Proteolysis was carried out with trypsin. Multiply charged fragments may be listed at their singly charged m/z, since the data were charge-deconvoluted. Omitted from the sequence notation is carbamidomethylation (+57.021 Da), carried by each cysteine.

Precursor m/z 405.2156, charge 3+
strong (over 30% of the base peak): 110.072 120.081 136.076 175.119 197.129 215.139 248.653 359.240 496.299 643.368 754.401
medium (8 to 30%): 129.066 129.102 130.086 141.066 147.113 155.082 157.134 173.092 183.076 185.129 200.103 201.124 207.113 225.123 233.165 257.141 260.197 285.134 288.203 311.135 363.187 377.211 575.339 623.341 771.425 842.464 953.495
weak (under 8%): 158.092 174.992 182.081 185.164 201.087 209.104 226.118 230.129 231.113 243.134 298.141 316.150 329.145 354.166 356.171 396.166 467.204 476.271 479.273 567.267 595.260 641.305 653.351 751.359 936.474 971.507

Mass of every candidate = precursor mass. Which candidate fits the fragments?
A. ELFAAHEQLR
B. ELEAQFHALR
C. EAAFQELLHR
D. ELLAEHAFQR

Candidate B. How many b and y ions match? 4 for A, 10 for B, 2 for C and 3 for D.

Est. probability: 0.99
Matched peaks: 175.12 y1 +R; 288.20 y2 +L; 359.24 y3 +A; 496.30 y4 +H; 248.65 y4++; 643.37 y5 +F; 771.43 y6 +Q; 842.46 y7 +A; 971.51 y8 +E; 243.13 b2 +EL; 158.09 y1-NH3; 479.27 y4-NH3; 754.40 y6-NH3; 953.50 y8-H2O; 225.12 b2-H2O; 354.17 b3-H2O; 215.14 a2; 157.13 int(AL-CO); 173.09 int(EA-CO); 183.08 int(EA-H2O); 185.13 int(AL); 200.10 int(AQ); 201.09 int(EA); 209.10 int(HA); 257.14 int(FH-CO); 285.13 int(FH); 311.14 int(EAQ-H2O); 329.15 int(EAQ); 356.17 int(FHA); 110.07 H immonium; 120.08 F immonium